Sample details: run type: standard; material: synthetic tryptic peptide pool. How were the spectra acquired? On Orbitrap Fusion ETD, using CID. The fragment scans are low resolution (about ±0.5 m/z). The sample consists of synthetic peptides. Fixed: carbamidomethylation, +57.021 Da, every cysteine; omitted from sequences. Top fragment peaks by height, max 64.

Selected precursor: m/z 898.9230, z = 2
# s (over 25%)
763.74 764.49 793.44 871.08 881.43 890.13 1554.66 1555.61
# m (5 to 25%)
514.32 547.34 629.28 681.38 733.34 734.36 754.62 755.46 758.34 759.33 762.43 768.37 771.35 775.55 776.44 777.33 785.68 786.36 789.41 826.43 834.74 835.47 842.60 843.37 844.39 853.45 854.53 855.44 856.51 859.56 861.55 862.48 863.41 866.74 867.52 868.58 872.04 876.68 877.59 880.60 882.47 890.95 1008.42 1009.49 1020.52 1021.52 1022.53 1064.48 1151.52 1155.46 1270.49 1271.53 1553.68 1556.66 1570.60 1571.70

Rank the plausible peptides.
1) ILGDQDFFQWDDLGK - good, 90%

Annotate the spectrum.
547.34 y5, 733.34 y6, 734.36 y6 M+1, 771.35 b7-H2O, 789.41 b7, 842.60 y14++, 861.55 y7, 862.48 y7 M+1, 890.13 p-H2O++, 1008.42 y8, 1009.49 y8 M+1, 1064.48 b9, 1155.46 y9, 1270.49 y10, 1271.53 y10 M+1, 1553.68 y13-NH3, 1570.60 y13, 1571.70 y13 M+1

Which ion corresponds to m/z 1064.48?
What appears at m/z 1064.48 is b9, namely the first 9 residues (ILGDQDFFQ), charge 1+.

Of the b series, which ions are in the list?
b7 and b9.